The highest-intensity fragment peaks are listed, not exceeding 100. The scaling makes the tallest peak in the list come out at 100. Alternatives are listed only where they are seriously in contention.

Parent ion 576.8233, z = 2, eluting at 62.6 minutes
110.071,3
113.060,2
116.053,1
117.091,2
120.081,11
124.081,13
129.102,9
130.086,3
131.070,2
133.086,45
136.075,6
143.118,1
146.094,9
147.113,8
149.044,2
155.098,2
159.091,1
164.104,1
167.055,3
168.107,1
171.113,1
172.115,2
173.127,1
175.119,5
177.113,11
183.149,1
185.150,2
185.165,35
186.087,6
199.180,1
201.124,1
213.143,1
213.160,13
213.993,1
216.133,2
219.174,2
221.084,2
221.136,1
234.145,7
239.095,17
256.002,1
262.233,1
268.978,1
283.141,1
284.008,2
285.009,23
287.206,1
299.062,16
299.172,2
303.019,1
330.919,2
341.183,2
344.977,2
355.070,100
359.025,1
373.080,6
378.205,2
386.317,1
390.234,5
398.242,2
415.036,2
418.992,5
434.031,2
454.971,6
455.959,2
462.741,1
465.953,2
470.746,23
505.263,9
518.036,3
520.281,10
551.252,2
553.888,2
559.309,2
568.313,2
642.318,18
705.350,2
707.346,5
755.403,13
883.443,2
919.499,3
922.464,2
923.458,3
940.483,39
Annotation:
immonium H	110.071
y1-H2O+	129.102
y1-NH3+	130.086
y1+	147.113
a2+	185.165
b2+	213.160
y2-H2O+	216.133
y2+	234.145
int(GQI)	299.172
y7++	378.205
y4+	390.234
b4+	398.242
y9++	470.746
y5+	505.263
y10++	520.281
precursor-NH3++	568.313
y6+	642.318
y7+	755.403
b9+	919.499
y9-NH3+	923.458
y9+	940.483
Rank 1: LVGQIHDGVSK 99%
Formula: C50H85N15O16 | Theoretical neutral mass: 1151.6299 Da | Mass error: +1.9 ppm | Explained intensity: 37% | Measured neutral mass: 1151.632 Da

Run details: The specimen is from Homo sapiens. Protease: trypsin. Ions fragmented via HCD.